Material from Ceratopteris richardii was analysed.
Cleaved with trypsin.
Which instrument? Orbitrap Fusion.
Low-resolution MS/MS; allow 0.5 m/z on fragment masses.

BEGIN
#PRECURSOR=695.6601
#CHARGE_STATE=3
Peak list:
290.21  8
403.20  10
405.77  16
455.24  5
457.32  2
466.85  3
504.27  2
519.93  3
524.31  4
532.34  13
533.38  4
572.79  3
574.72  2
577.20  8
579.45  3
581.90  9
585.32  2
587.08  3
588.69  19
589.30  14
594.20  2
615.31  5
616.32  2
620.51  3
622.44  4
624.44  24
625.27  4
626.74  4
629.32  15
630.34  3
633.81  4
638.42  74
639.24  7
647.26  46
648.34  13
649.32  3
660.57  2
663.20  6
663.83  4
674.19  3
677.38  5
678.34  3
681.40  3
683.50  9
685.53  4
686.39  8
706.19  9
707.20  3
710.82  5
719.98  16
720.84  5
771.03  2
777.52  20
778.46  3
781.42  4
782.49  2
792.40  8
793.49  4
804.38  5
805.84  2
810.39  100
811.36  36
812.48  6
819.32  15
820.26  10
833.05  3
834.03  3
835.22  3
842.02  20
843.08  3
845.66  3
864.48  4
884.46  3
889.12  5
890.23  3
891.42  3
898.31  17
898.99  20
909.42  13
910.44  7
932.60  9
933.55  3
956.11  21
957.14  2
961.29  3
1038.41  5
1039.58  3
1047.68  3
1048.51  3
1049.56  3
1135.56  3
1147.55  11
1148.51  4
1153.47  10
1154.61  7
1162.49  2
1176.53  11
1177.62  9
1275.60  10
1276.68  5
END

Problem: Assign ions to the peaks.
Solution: 290.21 [y2], 403.20 [y3], 405.77 [y6++], 466.85 [b8++], 524.31 [b9++], 532.34 [y4], 533.38 [y4 M+1], 577.20 [b5 or y9++], 588.69 [b10++], 629.32 [y5-H2O or b11-H2O++], 633.81 [y10++], 638.42 [b11++], 647.26 [y5], 648.34 [y5 M+1], 706.19 [b6], 707.20 [b6 M+1], 719.98 [b12++], 777.52 [b13++], 792.40 [y6-H2O], 793.49 [y6-H2O M+1], 810.39 [y6], 811.36 [y6 M+1], 819.32 [b7], 820.26 [b7 M+1], 842.02 [b14++], 898.31 [b15++], 909.42 [y7], 910.44 [y7 M+1], 932.60 [b8], 933.55 [b8 M+1], 956.11 [b16++], 1038.41 [y8], 1039.58 [y8 M+1], 1153.47 [y9], 1154.61 [y9 M+1], 1176.53 [b10], 1177.62 [b10 M+1], 1275.60 [b11], 1276.68 [b11 M+1]

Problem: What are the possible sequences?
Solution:
1. KEGDFEILDEVYDELDR, 0.99

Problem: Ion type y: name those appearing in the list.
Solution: y2, y3, y4, y5, y6, y7, y8, y9 and y10.

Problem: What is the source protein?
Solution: Bis(5'-adenosyl)-triphosphatase (KP509_34G004100, A0A8T2QIH4), residues 113 to 129 (not unique: other genes encoding it, 1).

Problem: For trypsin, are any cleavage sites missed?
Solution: The count is 1, after K1.

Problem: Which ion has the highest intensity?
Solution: At m/z 810.39 the ion is y6, which denotes the last 6 residues (YDELDR), charge 1+.